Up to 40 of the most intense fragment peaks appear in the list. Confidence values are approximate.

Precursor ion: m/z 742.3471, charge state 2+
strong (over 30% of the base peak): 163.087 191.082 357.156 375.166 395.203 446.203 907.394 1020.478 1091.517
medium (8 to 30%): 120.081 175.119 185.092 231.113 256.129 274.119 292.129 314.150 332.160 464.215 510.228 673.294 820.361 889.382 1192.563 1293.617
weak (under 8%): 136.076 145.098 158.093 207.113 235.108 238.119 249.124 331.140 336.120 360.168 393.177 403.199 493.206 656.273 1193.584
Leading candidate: [Carbamyl]-FTTALSFYDGYR
Confidence: 99%
Modifications: carbamylation on the N-terminus
Formula: C69H94N16O21
Explained intensity: 82%
Bond coverage: 10 of 11
Protein: 6-phosphogluconate dehydrogenase, decarboxylating (PGD, P52209)
Position in protein: 423-434
Protein's organism: Homo sapiens
Neutral mass: 1482.680 Da
Order taken from the database: G10-Y11
Matched peaks: 395.20 y3+, 907.39 y7+, 375.17 b3-H2O+, 1020.48 y8+, 446.20 b4-H2O+, 163.09 a1+, 191.08 b1+, 1091.52 y9+, 120.08 imm F, 820.36 y6+, 673.29 y5+, 175.12 y1+, 274.12 b2-H2O+, 1192.56 y10+, 292.13 b2+, 464.22 b4+, 889.38 y7-H2O+, 1293.62 y11+, 510.23 y4+, 136.08 imm Y, 393.18 b3+, 656.27 y5-NH3+, 158.09 y1-NH3+, 235.11 internal-SF, 493.21 y4-NH3+, 207.11 internal-SF-CO, 336.12 internal-YDG

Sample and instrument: Source species: Homo sapiens. The sample: clinical group: histologically normal; time: adult; material: monocytes; extract: basic reversed-phase peptide fractionation; method: basic reversed-phase fractionation, LTQ Orbitrap Elite; fraction: 03. Fragmentation was carried out by HCD.